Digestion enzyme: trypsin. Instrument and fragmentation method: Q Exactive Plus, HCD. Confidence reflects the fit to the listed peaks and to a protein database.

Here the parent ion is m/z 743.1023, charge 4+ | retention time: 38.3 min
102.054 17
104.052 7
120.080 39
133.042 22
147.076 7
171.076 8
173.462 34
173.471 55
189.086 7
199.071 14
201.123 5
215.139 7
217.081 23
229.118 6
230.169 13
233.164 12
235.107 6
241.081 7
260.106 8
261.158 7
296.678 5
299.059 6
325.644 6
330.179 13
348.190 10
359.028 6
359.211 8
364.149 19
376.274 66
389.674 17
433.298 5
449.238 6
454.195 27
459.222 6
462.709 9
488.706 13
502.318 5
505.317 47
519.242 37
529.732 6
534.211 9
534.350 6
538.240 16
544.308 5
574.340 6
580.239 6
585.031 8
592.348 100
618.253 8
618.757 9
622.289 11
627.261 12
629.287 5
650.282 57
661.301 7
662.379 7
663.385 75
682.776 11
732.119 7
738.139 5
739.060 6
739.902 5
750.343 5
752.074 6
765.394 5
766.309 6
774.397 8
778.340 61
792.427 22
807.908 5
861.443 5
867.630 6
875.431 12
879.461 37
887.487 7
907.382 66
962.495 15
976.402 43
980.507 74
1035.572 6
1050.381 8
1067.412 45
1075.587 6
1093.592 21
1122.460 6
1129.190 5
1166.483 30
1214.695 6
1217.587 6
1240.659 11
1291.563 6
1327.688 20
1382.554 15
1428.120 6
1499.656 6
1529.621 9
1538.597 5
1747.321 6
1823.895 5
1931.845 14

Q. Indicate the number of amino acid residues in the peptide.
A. Length: 21 residues.

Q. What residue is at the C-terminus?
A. K, that is, lysine.

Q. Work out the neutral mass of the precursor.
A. Take the m/z, subtract 1.00728, multiply what remains by 4, and you get 2968.380 Da.

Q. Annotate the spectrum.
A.
- y_1, 376.27
- y_2, 505.32
- y_3, 592.35
- y_3^2+, 296.68
- y_4, 663.39
- y_5, 792.43
- y_6, 879.46
- y_7, 980.51
- y_8, 1093.59
- y_9, 1240.66
- y_10, 1327.69
- b_1, 359.21
- b_2, 519.24
- b_3, 650.28
- b_4, 778.34
- b_5, 907.38
- b_6, 1067.41
- b_7, 1166.48
- b_9, 1382.55
- b_10, 1529.62
- y_3-18, 574.34
- y_6-18, 861.44
- y_7-18, 962.50
- y_8-18, 1075.59
- b_6-17, 1050.38
- a_3, 622.29
- a_4, 750.34
- internal TS-18, 171.08
- internal TS, 189.09
- internal SE-18, 199.07
- internal IS, 201.12
- internal IT, 215.14
- internal SE, 217.08
- internal FI-28, 233.16
- internal SF, 235.11
- internal MQ, 260.11
- internal FI, 261.16
- internal FIS-18, 330.18
- internal FIS, 348.19
- internal SEF, 364.15
- internal SFIT, 449.24
- E immonium, 102.05
- M immonium, 104.05
- F immonium, 120.08
- C(cam) immonium, 133.04
- tag ion, 230.17

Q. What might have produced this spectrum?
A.
#1 [+229.1629]-EC[+57.0215]MQEC[+57.0215]VSEFISFITSEASEK[+229.1629] (confidence 0.99)